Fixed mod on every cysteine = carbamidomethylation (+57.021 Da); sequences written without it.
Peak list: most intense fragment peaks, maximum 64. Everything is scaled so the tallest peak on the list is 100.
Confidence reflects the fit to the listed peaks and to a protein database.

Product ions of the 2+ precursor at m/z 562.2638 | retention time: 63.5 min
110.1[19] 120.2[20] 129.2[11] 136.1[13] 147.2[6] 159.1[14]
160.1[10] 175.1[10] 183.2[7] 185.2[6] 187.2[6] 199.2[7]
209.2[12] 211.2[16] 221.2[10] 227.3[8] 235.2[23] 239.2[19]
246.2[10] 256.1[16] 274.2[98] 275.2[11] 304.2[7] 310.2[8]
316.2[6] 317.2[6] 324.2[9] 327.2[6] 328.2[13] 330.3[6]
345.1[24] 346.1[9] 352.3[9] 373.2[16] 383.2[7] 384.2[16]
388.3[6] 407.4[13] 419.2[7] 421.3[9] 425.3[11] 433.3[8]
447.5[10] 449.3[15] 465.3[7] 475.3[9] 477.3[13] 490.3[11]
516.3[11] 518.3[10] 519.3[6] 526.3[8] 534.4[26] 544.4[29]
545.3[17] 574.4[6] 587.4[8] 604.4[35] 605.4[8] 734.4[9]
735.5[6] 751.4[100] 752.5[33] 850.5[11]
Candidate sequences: {"(+27.99)-MNVFNTDVR": "fairly confident, 90%"}
Modified residues: formylation on the N-terminus
Calculated monoisotopic mass: 1122.5128 Da
Precursor mass error: +0.2 ppm
Share of listed intensity explained: 41%
Backbone bonds with an ion: 5 of 8
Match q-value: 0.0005
From protein: Sarcoplasmic/endoplasmic reticulum calcium ATPase 1 (ATP2A1, O14983)
Organism: Homo sapiens
Order taken from the database: M1-N2, T6-V8
Matched peaks: 120.2 (Imm-F), 175.1 (y_1), 246.2 (a_2), 256.1 (b_2-H2O), 274.2 (b_2 or y_2), 373.2 (b_3), 490.3 (y_4), 587.4 (y_5-NH3), 604.4 (y_5), 605.4 (y_5 isotope), 734.4 (y_6-NH3), 751.4 (y_6), 752.5 (y_6 isotope), 850.5 (y_7)

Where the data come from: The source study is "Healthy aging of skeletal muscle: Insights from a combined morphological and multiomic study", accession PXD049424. Sample source (organism): Homo sapiens. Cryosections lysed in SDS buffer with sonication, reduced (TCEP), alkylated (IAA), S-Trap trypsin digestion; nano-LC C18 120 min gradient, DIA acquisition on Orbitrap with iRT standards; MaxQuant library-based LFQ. Recorded for this sample: material: skeletal muscle biopsy; clinical group: healthy (no neuromuscular disorder); extract: whole tissue protein lysate, tryptic digest. Enzymatic digestion was performed using trypsin. The peptide ions were fragmented by HCD; the mass spectrometer was Orbitrap Fusion Lumos. Fragments were measured at unit resolution, so match them within 0.5 m/z.